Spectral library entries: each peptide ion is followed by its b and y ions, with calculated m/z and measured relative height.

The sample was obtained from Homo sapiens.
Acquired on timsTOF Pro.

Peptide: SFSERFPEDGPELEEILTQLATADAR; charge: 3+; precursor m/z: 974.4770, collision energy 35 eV
246.156 52 y2
361.183 37 y3
432.220 64 y4
473.751 38 y9^2+
530.293 59 y10^2+
533.268 100 y5
548.241 32 b9^2+
604.305 95 y6
607.283 41 b5
625.278 24 b11^2+
689.799 32 b12^2+
717.389 52 y7
746.341 31 b13^2+
754.352 46 b6
810.862 13 b14^2+
845.448 36 y8
875.384 38 b15^2+
885.468 16 y16^2+
931.926 15 b16^2+
946.495 89 y9
980.447 50 b8
988.468 54 b17^2+
1038.992 27 b18^2+
1059.579 30 y10
1095.474 6 b9
1103.021 28 b19^2+
1158.074 15 y21^2+
1159.563 41 b20^2+
1172.663 29 y11
1195.082 53 b21^2+
1245.605 36 b22^2+
1281.124 26 b23^2+
1301.706 6 y12
1338.637 14 b24^2+
1344.162 16 y24^2+

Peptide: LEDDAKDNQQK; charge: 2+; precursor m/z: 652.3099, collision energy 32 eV
243.134 79 b2
358.161 75 b3
473.188 19 b4
517.273 63 y4
544.225 18 b5
632.300 18 y5
672.320 40 b6
760.395 100 y6
787.347 70 b7
831.432 51 y7
946.459 21 y8
1061.486 46 y9
1157.507 18 b10
1190.528 37 y10

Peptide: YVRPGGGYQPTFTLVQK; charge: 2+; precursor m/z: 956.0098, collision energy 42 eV
275.171 56 y2
374.240 66 y3
419.240 60 b3
487.324 52 y4
588.372 100 y5
687.357 31 b7
978.479 35 b9
1176.580 49 b11

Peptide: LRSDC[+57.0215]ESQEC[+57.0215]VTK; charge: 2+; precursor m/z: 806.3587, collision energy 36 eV
248.160 33 y2
347.229 100 y3
472.251 19 b4
507.260 9 y4
632.282 21 b5
761.325 36 b6
764.361 41 y6
848.357 17 b7
851.393 8 y7
976.415 26 b8
1105.458 20 b9
1265.489 9 b10
1364.557 8 b11

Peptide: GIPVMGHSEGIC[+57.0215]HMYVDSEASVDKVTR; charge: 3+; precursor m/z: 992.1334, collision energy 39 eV
498.274 31 b5
503.330 31 y4
546.288 100 y10^2+
555.296 86 b6
692.355 43 b7
734.868 69 y13^2+
804.457 81 y7
835.368 77 b15^2+
965.451 55 b10
1085.971 36 b20^2+
1206.596 64 y11
1402.644 73 y25^2+

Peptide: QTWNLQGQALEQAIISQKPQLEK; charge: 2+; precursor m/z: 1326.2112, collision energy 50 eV
530.236 100 b4
614.351 40 y5
771.378 40 b6
956.458 52 b8
957.536 44 y8
1269.622 44 b11
1511.843 40 y13